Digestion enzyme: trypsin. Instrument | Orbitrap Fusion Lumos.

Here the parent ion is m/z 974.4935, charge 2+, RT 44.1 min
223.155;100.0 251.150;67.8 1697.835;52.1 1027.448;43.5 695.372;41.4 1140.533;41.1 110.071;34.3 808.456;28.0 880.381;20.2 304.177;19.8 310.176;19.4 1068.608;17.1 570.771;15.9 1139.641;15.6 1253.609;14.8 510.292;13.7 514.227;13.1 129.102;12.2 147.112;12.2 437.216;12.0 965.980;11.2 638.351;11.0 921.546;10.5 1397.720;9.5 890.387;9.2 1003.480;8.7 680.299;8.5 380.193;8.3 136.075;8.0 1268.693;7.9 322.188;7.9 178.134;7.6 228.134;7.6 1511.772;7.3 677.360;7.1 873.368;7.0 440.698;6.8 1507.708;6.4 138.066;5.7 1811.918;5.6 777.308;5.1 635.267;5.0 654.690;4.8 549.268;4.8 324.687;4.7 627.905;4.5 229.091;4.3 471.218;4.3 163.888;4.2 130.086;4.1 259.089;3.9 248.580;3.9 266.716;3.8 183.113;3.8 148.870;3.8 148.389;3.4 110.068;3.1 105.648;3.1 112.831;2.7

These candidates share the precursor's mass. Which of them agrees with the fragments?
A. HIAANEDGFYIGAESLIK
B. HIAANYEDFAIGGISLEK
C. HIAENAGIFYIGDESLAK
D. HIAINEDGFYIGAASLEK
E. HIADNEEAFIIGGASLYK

Choice E, HIADNEEAFIIGGASLYK. Matched b and y ions by option: 4 for A, 4 for B, 4 for C, 4 for D and 23 for E.

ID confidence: very strong
Assignments:
147.112,y1+
310.176,y2+
510.292,y4+
638.351,y6+
695.372,y7+
808.456,y8+
921.546,y9+
1068.608,y10+
1139.641,y11+
1268.693,y12+
1397.720,y13+
1511.772,y14+
1697.835,y16+
251.150,b2+
322.188,b3+
437.216,b4+
680.299,b6+
880.381,b8+
1027.448,b9+
514.227,b9++
1140.533,b10+
570.771,b10++
1253.609,b11+
129.102,y1-H2O+
130.086,y1-NH3+
677.360,y7-H2O+
304.177,b3-H2O+
1507.708,b15-H2O+
223.155,a2+
965.980,precursor-NH3++
228.134,int IGG
110.071,immonium H
136.075,immonium Y